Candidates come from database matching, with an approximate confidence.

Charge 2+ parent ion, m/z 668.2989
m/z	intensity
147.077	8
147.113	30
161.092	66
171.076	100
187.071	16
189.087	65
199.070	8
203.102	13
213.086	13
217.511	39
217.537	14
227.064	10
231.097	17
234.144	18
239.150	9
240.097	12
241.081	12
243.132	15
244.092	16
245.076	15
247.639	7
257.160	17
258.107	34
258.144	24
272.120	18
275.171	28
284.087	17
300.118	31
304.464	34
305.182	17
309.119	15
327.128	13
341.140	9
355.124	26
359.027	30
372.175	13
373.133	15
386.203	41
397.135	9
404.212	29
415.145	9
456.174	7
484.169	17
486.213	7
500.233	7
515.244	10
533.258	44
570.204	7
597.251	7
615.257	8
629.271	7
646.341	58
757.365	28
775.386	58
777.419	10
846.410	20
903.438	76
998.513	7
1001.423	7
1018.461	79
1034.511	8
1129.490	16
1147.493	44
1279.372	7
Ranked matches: {"STEDGAELEEQK": "99%"}
Theoretical neutral mass: 1334.5838 Da; Error: -0.4 ppm; Bonds covered: 10 of 11; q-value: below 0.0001; Source protein: Protein AHNAK2 (AHNAK2, Q8IVF2); Location: 5714-5725
Assignments: 147.11 y1; 161.09 a2; 171.08 b2-H2O; 189.09 b2; 203.10 int TE-CO; 213.09 int TE-H2O; 227.06 int ED-H2O; 231.10 int TE; 240.10 int EQ-H2O; 243.13 int EL; 244.09 int DGA; 245.08 int ED; 257.16 y2-H2O; 258.11 int EQ; 258.14 y2-NH3; 275.17 y2; 300.12 b3-H2O; 372.18 int ELE; 373.13 int EDGA; 386.20 y3-H2O; 404.21 y3; 415.15 b4-H2O; 500.23 int LEEQ; 515.24 y4-H2O; 533.26 y4; 646.34 y5; 757.37 y6-H2O; 775.39 y6; 846.41 y7; 903.44 y8; 1001.42 y9-NH3; 1018.46 y9; 1129.49 y10-H2O; 1147.49 y10

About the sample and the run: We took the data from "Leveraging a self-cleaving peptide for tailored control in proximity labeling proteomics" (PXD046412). The biological material was derived from Homo sapiens. Sample conditions: material: cells; extract: streptavidin pull-down of biotinylated proteins. The proteins underwent trypsin digestion. Instrument of acquisition: Q Exactive HF. The software merged each recognised isotope cluster into one peak at charge 1.